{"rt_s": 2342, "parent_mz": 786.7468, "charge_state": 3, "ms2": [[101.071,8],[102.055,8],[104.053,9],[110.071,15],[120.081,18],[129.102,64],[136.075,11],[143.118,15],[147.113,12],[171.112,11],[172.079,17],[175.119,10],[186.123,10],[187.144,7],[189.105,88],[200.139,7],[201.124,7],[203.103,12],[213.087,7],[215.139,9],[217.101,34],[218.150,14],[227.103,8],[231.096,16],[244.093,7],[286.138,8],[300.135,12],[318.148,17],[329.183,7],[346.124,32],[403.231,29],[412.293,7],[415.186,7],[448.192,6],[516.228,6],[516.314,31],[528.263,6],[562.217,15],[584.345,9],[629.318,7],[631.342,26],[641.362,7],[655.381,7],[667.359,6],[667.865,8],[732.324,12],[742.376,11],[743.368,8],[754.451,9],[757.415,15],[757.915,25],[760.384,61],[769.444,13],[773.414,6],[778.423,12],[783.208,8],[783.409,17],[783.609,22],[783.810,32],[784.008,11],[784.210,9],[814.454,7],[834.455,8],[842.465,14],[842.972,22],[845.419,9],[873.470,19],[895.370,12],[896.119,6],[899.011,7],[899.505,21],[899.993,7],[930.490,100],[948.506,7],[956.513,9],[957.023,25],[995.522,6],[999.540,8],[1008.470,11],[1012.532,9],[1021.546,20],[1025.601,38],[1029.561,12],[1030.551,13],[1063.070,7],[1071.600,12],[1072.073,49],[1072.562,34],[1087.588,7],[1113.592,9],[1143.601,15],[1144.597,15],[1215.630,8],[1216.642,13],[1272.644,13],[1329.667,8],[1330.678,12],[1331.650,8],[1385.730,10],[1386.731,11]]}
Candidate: CITEDLGIKLENVGIEDLGQAK (confident)
Modifications: none
Calculated monoisotopic mass: 2357.2148 Da
Mass error: +1.6 ppm
Explained intensity: 58%
Backbone bonds with an ion: 18 of 21
Taxon: Akkermansia muciniphila
Observed mass: 2357.219 Da
Peak annotations: 101.071 immonium Q | 102.055 immonium E | 129.102 y1-H2O | 143.118 LG-CO internal | 147.113 y1 | 171.112 LG internal | 187.144 IT-CO internal | 189.105 a2 | 200.139 y2-H2O | 201.124 y2-NH3 | 203.103 TE-CO internal | 213.087 TE-H2O internal | 215.139 IT internal | 217.101 b2 | 218.150 y2 | 231.096 TE internal | 244.093 EN internal | 286.138 DLG internal | 300.135 b3-H2O | 318.148 b3 | 329.183 y3-NH3 | 346.124 TED internal | 403.231 y4 | 412.293 LGIK internal | 516.314 y5 | 562.217 b5 | 631.342 y6 | 732.324 b7 | 742.376 y7-H2O | 757.415 y14^2 | 757.915 y14^2+i | 760.384 y7 | 842.465 y16^2 | 842.972 y16^2+i | 873.470 y8 | 899.011 y17^2 | 930.490 y9 | 1012.532 y10-NH3 | 1029.561 y10 | 1143.601 y11 | 1144.597 y11+i | 1215.630 b11 | 1272.644 y12 | 1329.667 b12 | 1330.678 b12+i | 1385.730 y13 | 1386.731 y13+i

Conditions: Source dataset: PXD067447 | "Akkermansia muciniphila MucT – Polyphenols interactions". Organism(s): Akkermansia muciniphila ATCC BAA-835. Conditions of this sample: strain: MucT (ATCC BAA-835); material: cells; medium: basal medium; treatment: vehicle control; time: 21 h. The enzyme used for digestion was trypsin. The spectra come from Orbitrap Exploris 480, and fragmentation was by HCD.